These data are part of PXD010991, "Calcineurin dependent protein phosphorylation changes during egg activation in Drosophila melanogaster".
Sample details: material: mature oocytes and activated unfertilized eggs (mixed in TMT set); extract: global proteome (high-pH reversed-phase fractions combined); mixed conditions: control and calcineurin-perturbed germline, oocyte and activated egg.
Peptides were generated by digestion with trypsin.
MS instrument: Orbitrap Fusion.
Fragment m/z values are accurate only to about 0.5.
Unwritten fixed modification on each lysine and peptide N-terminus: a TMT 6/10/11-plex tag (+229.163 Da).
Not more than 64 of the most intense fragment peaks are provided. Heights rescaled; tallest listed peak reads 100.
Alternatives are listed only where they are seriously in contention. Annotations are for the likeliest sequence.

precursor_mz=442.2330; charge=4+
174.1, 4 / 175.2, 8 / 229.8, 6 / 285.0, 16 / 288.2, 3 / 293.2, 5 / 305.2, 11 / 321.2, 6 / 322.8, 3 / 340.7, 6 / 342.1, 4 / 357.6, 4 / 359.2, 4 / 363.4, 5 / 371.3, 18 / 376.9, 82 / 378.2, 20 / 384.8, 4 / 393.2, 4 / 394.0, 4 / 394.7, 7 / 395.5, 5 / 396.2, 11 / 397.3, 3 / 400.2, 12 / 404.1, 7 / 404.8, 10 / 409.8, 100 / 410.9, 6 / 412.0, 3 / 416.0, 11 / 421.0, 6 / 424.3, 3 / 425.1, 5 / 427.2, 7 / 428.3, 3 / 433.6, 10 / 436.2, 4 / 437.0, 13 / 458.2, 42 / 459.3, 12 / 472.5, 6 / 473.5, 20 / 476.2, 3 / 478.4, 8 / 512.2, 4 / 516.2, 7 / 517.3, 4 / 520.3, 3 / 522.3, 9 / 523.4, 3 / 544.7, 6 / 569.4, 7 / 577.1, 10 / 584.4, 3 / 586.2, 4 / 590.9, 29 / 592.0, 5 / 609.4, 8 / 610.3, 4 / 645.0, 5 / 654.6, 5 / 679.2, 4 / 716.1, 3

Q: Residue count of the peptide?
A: 12 residues in total.

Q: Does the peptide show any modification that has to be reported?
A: None.

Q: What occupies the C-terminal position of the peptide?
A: Residue: arginine (R).

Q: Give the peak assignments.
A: y1+ +R 175.2, y3+ +PW 458.2, y4+ +Q 586.2, b3+ +QTG 516.2, b7++ 522.3, b8++ +H 590.9, b9+++ or y10+++ 437.0

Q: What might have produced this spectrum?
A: QTGYHQVHQPWR [0.98]

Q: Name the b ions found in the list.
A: b3, b7 and b8.

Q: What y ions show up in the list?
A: y1, y3 and y4.

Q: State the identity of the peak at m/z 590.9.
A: The peak at m/z 590.9 is the ion b8++, which here means the first 8 residues (QTGYHQVH), charge 2+.